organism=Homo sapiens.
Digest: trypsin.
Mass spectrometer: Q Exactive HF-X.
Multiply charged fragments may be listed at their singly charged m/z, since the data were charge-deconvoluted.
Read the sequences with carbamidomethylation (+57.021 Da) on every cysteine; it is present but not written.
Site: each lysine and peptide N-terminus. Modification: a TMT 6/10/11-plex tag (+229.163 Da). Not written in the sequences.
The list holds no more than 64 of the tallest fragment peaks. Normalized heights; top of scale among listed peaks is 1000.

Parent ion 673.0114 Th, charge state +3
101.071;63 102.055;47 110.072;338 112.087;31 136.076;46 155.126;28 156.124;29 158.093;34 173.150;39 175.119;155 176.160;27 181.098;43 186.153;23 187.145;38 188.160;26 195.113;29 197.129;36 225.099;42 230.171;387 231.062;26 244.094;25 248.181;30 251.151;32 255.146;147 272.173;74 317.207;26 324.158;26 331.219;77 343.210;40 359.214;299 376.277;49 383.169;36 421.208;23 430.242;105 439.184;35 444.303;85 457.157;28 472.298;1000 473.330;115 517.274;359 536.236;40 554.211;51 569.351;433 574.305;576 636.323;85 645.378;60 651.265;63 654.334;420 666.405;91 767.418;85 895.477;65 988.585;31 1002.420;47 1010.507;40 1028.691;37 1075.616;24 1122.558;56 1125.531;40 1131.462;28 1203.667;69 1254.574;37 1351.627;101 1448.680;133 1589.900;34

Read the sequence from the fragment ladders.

A precursor at m/z 673.0114 with charge 3+ means a neutral mass of 2016.012 Da.

y ions in order from the C-terminus, measured from water plus a proton (19.018):
y1 175.119: +156.101 = R
y2 272.173: +97.054 = P
y3 343.210: +71.037 = A
y4 430.242: +87.032 = S
y5 517.274: +87.032 = S
y6 654.334: +137.060 = H
y7 767.418: +113.084 = L/I
y8 895.477: +128.059 = Q
y9 1010.507: +115.030 = D
y10 1125.531: +115.024 = D
y11 1254.574: +129.043 = E
y12 1351.627: +97.053 = P
y13 1448.680: +97.053 = P
Delta (MH+ - last y): 568.34 = an unread stretch

b fragments, read from the N-terminus, starting with one proton (1.007):
b1 359.214: +358.207 = E with the terminal +229.16
b2 472.298: +113.084 = L/I
b3 569.351: +97.053 = P
b4 666.405: +97.054 = P
b ion 1122.558: +456.153 = an unread stretch

Result: ELPPPEDDQLHSSAPR, 2016.012 Da (calculated). Caveat: nothing in these steps tells L from I.

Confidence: secure, 99%
Annotation:
101.071 → immonium Q
102.055 → immonium E
110.072 → immonium H
112.087 → immonium R-NH3
158.093 → y1-NH3
175.119 → y1
195.113 → internal PP
225.099 → internal HS
230.171 → tag ion
231.062 → internal DD
244.094 → internal DQ
251.151 → internal LH
255.146 → y2-NH3
272.173 → y2
324.158 → internal PPE
331.219 → a1
343.210 → y3
359.214 → b1
383.169 → internal HSSA
421.208 → internal PPPE
430.242 → y4
439.184 → internal PPED
444.303 → a2
457.157 → internal PEDD
472.298 → b2
517.274 → y5
536.236 → internal PPPED
554.211 → internal PPEDD
569.351 → b3
636.323 → y6-H2O
651.265 → internal PPPEDD
654.334 → y6
666.405 → b4
767.418 → y7
895.477 → y8
1010.507 → y9
1122.558 → b8
1125.531 → y10
1254.574 → y11
1351.627 → y12
1448.680 → y13